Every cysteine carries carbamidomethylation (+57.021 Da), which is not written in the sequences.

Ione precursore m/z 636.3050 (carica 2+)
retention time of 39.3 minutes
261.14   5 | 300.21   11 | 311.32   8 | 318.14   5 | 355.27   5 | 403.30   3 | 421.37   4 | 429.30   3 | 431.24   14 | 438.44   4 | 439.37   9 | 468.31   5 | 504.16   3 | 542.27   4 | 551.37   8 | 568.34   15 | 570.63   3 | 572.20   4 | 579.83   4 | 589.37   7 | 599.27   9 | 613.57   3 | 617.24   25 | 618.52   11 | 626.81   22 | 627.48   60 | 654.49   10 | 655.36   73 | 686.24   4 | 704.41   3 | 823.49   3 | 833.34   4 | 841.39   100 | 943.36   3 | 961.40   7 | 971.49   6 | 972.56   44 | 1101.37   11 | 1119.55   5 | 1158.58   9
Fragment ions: y3 311.32, y4 439.37, y5 568.34, y6 655.36, y7 841.39, y8 972.56, y10 1158.58, y10++ 579.83, b3 300.21, b4 431.24, b5 617.24, b6 704.41, b7 833.34, b8 961.40, b10 1119.55, y7-H2O 823.49, y9-H2O++ 542.27, b5-H2O 599.27, b6-H2O 686.24, b8-H2O 943.36, a4 403.30, a5 589.37, y9 or b10-H2O 1101.37, parent-H2O++ 627.48
Best match: LGEMWSEQSAK[+6.0201]
Reliability: very strong, 99%
Molecular formula: C48[13C]6H84N14O19S
Calculated mass: 1270.5959 Da
Intensity explained: 81%
Bonds covered: 8 of 10
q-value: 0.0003
Organism: Mus musculus
Neutral mass: 1270.595 Da
Order not fixed by the main ion series: G2-E3, S9-A10

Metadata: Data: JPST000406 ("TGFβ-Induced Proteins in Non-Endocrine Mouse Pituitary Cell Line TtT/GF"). organism=Mus musculus. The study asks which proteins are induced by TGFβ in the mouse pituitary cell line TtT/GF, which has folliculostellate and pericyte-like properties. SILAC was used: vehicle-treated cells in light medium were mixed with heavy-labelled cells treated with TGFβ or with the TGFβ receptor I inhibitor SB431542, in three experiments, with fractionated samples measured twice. The sample: strain: TtT/GF; material: cultured cells; silac mix: vehicle (light) and SB431542 TGFβ receptor I inhibitor (heavy); fraction: fraction 3. Peptides were generated by digestion with trypsin. Run on LTQ Orbitrap. Expect fragment mass errors of up to 0.5 m/z.